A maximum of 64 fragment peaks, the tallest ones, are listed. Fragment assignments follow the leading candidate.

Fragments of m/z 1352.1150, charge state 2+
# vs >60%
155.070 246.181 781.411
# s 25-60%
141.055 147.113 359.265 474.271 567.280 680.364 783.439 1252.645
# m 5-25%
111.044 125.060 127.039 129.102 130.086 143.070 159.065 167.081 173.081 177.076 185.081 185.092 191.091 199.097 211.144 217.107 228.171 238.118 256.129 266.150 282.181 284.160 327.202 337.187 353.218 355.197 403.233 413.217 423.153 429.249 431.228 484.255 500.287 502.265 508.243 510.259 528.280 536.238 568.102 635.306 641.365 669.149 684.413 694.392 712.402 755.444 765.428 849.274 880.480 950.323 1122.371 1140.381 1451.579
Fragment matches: 147.113 -> y1; 246.181 -> y2; 359.265 -> y3; 510.259 -> y4; 567.280 -> y5; 680.364 -> y6; 781.411 -> y7; 1252.645 -> y12; 256.129 -> b3; 355.197 -> b4; 502.265 -> b5; 712.402 -> b7; 783.439 -> b8; 1451.579 -> b14; 129.102 -> y1-H2O; 130.086 -> y1-NH3; 228.171 -> y2-H2O; 238.118 -> b3-H2O; 337.187 -> b4-H2O; 484.255 -> b5-H2O; 694.392 -> b7-H2O; 765.428 -> b8-H2O; 327.202 -> a4; 474.271 -> a5; 755.444 -> a8; 167.081 -> int. PS-H2O; 185.092 -> int. PS; 211.144 -> int. PL; 266.150 -> int. PSV-H2O; 282.181 -> int. PLA; 284.160 -> int. PSV; 423.153 -> int. TLGC(+47.98); 429.249 -> int. FPLA; 431.228 -> int. PSVF; 528.280 -> int. PSVFP; 568.102 -> int. PC(+45.99)C(+45.99)GD; 641.365 -> int. PSVFPL; 669.149 -> int. PC(+45.99)C(+45.99)GDT
Putative peptide: APSVFPLAPC(+45.99)C(+45.99)GDTPSSTVTLGC(+47.98)LVK (90%)
Chemical formula: C114H187N27O38S5; Calculated mass: 2702.2134 Da; Error: +0.8 ppm; Matched intensity: 66%; Order not fixed by the main ion series: A1-S3, P6-L7, P9-T14, P15-V19

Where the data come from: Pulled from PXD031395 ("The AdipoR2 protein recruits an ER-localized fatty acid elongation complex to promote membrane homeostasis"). Organisms in this study: Caenorhabditis elegans and Homo sapiens. Proteins were cut into peptides with trypsin. Fragmented using HCD.